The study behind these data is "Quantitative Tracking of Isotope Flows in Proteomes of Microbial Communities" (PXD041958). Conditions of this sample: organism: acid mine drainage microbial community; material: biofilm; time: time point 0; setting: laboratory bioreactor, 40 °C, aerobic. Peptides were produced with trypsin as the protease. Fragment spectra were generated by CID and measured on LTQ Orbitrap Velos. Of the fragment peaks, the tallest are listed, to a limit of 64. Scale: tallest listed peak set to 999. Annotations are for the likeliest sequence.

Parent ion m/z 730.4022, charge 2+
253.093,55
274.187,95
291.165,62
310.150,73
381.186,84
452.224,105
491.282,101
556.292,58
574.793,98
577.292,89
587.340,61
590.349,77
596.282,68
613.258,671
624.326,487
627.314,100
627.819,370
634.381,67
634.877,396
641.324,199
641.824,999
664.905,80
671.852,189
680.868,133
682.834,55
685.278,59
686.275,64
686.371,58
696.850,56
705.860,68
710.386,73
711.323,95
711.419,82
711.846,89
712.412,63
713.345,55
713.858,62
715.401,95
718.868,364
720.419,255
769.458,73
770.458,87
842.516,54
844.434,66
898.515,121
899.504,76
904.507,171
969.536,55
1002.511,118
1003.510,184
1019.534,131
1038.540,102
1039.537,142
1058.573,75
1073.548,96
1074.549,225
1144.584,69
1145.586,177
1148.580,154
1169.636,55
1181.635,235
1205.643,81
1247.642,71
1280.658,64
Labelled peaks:
| m/z | ion |
|---|---|
| 291.17 | y(3) +GSK |
| 491.28 | y(5) +SI |
| 590.35 | y(6) +V |
| 904.51 | y(9) +GKE |
| 1019.53 | y(10) +D |
| 1148.58 | y(11) +E |
| 574.79 | y(11)^2 |
| 1247.64 | y(12) +V |
| 624.33 | y(12)^2 |
| 680.87 | y(13)^2 +L |
| 556.29 | b(5) |
| 1169.64 | b(11) |
| 1002.51 | y(10)-NH3 |
| 1038.54 | b(10)-H2O |
| 1039.54 | b(10)-NH3 |
Putative peptide: VLVEDGKEVSIGSK - 0.99
Formula: C63H110N16O23 | Theoretical neutral mass: 1458.7930 Da | Error: -2.1 ppm | Share of listed intensity explained: 22% | Measured neutral mass: 1458.790 Da